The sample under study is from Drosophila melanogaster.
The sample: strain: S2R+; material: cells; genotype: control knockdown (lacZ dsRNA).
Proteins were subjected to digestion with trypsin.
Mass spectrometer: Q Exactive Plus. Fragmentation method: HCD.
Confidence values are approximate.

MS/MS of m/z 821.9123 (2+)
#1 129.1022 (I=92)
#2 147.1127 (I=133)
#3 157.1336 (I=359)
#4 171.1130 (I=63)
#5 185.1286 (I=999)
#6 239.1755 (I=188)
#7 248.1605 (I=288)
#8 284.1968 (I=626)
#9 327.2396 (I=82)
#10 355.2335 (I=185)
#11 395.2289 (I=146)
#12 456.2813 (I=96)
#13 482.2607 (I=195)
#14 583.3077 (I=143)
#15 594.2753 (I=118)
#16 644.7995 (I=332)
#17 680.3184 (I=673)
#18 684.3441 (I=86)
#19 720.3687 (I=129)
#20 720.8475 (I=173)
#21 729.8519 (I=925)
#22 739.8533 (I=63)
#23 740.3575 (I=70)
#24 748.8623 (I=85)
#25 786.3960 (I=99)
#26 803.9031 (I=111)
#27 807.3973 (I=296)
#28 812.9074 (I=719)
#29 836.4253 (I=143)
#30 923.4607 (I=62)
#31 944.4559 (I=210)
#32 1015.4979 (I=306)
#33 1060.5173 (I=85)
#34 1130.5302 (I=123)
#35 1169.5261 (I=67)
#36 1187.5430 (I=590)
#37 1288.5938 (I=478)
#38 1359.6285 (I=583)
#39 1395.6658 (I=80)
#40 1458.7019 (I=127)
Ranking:
1. ALVATGDAHSHTSFTK | almost certain, 99%
PTMs: none
Calculated mass: 1641.8111 Da
Error: -0.6 ppm
Explained intensity: 96%
Backbone bonds with an ion: 15 of 15
From protein: Tripeptidyl-peptidase 2 (TppII, Q9V6K1)
Protein positions: 980-995
Species: Drosophila melanogaster
Precursor neutral mass: 1641.810 Da
Residues the ladder does not order: none
Ions assigned:
* 147.1127 = y1 +K
* 248.1605 = y2 +T
* 395.2289 = y3 +F
* 482.2607 = y4 +S
* 583.3077 = y5 +T
* 720.3687 = y6 +H
* 807.3973 = y7 +S
* 944.4559 = y8 +H
* 1015.4979 = y9 +A
* 1130.5302 = y10 +D
* 1187.5430 = y11 +G
* 594.2753 = y11++
* 1288.5938 = y12 +T
* 644.7995 = y12++
* 1359.6285 = y13 +A
* 680.3184 = y13++
* 1458.7019 = y14 +V
* 729.8519 = y14++
* 786.3960 = y15++ +L
* 185.1286 = b2 +AL
* 284.1968 = b3 +V
* 355.2335 = b4 +A
* 456.2813 = b5 +T
* 836.4253 = b9
* 923.4607 = b10 +S
* 1060.5173 = b11 +H
* 1395.6658 = b14 +TSF
* 748.8623 = b15++ +T
* 129.1022 = y1-H2O
* 1169.5261 = y11-H2O
* 720.8475 = y14-H2O++
* 739.8533 = b15-H2O++
* 157.1336 = a2
* 327.2396 = a4
* 812.9074 = prec-H2O++
* 171.1130 = internal-VA
* 740.3575 = b15-H2O++ isotope